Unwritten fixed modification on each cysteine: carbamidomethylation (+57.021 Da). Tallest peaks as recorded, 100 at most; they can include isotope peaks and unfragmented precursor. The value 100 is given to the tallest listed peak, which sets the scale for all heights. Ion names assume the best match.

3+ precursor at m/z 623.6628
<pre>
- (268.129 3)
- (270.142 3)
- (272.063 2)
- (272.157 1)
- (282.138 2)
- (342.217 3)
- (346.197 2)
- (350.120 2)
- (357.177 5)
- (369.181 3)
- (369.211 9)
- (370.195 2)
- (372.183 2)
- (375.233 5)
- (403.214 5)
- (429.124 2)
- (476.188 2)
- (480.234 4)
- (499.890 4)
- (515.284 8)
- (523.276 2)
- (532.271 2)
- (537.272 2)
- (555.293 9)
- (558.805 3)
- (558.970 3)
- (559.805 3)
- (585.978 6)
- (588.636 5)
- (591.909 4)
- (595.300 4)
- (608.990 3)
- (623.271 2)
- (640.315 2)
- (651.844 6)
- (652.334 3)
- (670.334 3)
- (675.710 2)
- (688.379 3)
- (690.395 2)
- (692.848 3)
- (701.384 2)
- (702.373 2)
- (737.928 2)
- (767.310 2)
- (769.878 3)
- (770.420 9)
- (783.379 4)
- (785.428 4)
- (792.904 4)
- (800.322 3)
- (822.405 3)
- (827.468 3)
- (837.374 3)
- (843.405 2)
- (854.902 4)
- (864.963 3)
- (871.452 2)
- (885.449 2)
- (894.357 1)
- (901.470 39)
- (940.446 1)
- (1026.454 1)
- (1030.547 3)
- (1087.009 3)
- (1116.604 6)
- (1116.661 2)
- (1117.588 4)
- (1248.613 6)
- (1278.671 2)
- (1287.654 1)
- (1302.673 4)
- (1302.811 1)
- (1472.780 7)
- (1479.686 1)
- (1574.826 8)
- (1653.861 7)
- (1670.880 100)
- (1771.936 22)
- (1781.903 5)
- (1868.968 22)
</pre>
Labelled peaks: y3 +SIR at 375.233, y8 at 901.470, y9^2+ +K at 515.284, y10 +S at 1116.604, y10^2+ at 558.805, y11 +W at 1302.673, y11^2+ at 651.844, y12^2+ +V at 701.384, y13 +A at 1472.780, y15 +PT at 1670.880, y16 +T at 1771.936, y15-NH3 at 1653.861, b8-H2O at 822.405, precursor at 1868.968, int PTA at 270.142, int TAV at 272.157, int PTAV at 369.211, int PTAVW at 555.293
Candidates:
* PTPTAVWSKPDSNLSIR - 99%
Explained intensity: 58% | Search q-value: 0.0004 | From protein: Titin (Ttn, A2ASS6) | Location: 30174-30190 | Stretches of unproven order: P3-T4, P10-L14, S15-R17

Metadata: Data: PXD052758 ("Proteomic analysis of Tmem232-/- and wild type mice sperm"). Species: Mus musculus. Sample details: material: sperm from caudal epididymis; time: 8 weeks old; multiplexed genotypes: Tmem232 knockout and wild type. The protease here was trypsin. The peptides were measured on timsTOF Pro. Fragment m/z values are singly charged equivalents where a charge could be assigned, and as recorded otherwise.